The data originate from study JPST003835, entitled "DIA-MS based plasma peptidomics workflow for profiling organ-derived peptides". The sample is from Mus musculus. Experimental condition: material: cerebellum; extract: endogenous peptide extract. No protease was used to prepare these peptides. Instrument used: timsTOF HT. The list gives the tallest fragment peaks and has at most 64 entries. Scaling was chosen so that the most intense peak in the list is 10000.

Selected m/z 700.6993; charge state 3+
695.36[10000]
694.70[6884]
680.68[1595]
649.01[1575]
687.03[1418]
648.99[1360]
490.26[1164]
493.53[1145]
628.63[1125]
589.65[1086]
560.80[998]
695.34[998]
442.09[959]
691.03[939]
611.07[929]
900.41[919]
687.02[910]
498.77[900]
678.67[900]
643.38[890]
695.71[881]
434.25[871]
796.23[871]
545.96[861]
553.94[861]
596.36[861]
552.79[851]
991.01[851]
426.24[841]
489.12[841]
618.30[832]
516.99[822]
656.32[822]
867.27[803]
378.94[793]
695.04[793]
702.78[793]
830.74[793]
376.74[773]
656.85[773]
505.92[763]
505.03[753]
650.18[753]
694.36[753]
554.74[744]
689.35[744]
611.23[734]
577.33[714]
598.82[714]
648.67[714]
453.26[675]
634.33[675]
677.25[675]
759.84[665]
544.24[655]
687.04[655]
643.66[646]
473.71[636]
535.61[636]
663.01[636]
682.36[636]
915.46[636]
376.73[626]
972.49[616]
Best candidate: GLQYRGRGSEEDRAPRPR
P(correct): 60%
Could also be: another sequence or form 40%
Observed mass: 2099.076 Da
Explained peaks:
376.74,y6++
434.25,y7++
490.26,y8-NH3++
498.77,y8++
552.79,b10++
596.36,y5
694.70,precursor-H2O+++